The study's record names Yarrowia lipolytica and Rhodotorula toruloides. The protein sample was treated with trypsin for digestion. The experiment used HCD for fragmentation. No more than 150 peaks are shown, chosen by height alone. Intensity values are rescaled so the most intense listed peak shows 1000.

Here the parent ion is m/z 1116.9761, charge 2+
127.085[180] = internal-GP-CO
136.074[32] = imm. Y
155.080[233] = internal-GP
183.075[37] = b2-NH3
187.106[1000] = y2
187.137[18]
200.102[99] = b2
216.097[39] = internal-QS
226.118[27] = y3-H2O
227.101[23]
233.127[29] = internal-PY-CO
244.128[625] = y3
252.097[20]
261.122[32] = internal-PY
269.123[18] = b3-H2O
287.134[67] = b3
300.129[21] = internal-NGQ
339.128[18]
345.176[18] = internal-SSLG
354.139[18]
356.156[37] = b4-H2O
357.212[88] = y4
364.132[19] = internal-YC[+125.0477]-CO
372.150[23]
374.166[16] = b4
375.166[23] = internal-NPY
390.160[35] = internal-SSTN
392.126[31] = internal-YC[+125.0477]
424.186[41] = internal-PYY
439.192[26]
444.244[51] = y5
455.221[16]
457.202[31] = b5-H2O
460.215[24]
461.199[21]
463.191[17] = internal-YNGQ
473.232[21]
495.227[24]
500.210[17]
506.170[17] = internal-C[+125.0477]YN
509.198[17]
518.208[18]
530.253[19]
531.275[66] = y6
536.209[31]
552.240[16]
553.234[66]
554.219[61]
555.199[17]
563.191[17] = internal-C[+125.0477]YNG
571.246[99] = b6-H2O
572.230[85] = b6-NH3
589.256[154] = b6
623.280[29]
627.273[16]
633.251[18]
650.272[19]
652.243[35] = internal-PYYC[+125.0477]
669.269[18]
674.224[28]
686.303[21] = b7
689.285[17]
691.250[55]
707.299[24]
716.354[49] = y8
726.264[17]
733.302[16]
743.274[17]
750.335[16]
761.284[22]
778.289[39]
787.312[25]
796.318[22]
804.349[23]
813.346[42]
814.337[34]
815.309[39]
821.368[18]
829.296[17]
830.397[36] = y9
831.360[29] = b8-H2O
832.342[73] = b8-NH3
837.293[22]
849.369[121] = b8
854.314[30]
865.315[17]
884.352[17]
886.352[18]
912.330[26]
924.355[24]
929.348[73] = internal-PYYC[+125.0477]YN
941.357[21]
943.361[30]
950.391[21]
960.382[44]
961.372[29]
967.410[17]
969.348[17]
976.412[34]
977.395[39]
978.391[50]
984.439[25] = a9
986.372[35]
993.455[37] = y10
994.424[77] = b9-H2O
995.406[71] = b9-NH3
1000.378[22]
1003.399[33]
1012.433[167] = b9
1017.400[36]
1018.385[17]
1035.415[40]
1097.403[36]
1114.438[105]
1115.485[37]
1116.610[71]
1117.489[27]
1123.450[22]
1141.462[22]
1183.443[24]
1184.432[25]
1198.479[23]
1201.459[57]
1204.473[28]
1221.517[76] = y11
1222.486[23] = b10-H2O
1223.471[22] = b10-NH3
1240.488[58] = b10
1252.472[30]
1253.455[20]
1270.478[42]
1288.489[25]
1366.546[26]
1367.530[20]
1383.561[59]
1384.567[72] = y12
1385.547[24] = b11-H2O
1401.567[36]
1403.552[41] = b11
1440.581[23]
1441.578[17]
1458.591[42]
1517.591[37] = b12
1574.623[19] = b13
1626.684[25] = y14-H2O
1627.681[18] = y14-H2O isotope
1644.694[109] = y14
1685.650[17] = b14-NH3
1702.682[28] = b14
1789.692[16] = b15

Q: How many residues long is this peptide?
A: It contains 20 residues.

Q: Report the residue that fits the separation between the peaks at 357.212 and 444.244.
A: Delta = 87.032; match: serine (S) (residue mass 87.032).

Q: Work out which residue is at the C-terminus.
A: The residue is alanine (A).

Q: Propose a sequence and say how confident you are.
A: AQSSTNPYYC[+125.0477]YNGQSSLGPA
How sure: high
Lower-ranked matches: n/a